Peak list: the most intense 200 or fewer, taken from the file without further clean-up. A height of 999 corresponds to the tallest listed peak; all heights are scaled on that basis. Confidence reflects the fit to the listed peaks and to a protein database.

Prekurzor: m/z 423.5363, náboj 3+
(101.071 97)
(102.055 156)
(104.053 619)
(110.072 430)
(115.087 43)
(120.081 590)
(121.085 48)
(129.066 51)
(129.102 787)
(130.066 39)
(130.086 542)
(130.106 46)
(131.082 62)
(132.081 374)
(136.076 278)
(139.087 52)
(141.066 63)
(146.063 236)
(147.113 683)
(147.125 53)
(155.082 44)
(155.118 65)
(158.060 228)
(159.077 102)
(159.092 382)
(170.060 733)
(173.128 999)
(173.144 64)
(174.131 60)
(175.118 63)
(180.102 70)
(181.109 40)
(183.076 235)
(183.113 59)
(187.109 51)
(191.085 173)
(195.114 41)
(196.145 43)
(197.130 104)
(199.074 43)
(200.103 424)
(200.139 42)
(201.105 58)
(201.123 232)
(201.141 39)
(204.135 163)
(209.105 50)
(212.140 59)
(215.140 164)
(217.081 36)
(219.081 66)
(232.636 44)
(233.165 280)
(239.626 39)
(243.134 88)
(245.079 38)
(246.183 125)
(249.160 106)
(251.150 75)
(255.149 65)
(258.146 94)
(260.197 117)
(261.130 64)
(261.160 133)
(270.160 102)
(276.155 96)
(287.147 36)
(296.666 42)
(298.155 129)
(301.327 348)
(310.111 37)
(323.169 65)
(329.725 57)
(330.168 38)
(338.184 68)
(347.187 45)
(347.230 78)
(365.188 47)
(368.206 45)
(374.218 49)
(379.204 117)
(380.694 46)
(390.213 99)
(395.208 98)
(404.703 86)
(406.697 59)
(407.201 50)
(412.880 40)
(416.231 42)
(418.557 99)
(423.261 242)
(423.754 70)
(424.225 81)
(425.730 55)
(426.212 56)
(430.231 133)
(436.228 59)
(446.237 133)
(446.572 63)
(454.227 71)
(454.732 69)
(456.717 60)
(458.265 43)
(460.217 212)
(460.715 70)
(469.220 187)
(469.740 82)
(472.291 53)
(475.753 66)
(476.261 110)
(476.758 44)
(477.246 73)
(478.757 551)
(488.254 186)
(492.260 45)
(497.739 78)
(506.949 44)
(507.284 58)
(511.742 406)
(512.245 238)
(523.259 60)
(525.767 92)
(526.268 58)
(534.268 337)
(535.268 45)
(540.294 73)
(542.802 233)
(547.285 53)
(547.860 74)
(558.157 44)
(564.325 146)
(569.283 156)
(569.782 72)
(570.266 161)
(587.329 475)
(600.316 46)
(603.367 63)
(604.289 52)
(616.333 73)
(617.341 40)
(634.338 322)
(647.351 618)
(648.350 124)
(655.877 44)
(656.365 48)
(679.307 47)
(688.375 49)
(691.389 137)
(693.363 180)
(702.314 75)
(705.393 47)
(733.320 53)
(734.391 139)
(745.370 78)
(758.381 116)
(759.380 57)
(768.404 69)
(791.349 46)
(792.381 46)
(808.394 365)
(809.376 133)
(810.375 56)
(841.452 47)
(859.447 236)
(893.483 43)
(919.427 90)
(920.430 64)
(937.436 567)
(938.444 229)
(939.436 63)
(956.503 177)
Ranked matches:
  MSIEDENFRK | confident, 99%
PTMs: none | Error: +0.3 ppm | Bonds covered: 7 of 9 | Protein: Zinc finger CCCH domain-containing protein 14 (Zc3h14, Q8BJ05) | Protein's organism: Mus musculus | Observed mass: 1267.587 Da
Assignments: 147.113 is y1 +K; 564.325 is y4 +NFR; 693.363 is y5 +E; 347.187 is y5++; 808.394 is y6 +D; 404.703 is y6++; 937.436 is y7 +E; 469.220 is y7++; 525.767 is y8++ +I; 569.283 is y9++ +S; 219.081 is b2 +MS; 129.102 is y1-H2O; 130.086 is y1-NH3; 338.184 is y5-H2O++; 919.427 is y7-H2O; 460.217 is y7-H2O++; 191.085 is a2; 330.168 is internal SIE; 102.055 is imm(E); 104.053 is imm(M); 120.081 is imm(F); 121.085 is imm(F) iso1; 130.106 is y1-H2O iso1; 460.715 is y7-H2O++ iso1; 526.268 is y8++ iso1; 569.782 is y9++ iso1; 920.430 is y7-H2O iso1; 938.444 is y7 iso1
Likely co-fragmented peptide: WKPPQGTESIK/3 at m/z 424.23, with 260.197 is y2; 347.230 is y3; 634.338 is y6; 859.447 is y8; 956.503 is y9

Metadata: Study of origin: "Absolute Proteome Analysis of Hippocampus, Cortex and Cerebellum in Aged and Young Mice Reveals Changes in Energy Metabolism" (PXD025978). Sampled organism(s): Mus musculus. The peptides result from digestion with trypsin. The instrument in this experiment was Q Exactive HF; ions were fragmented by HCD.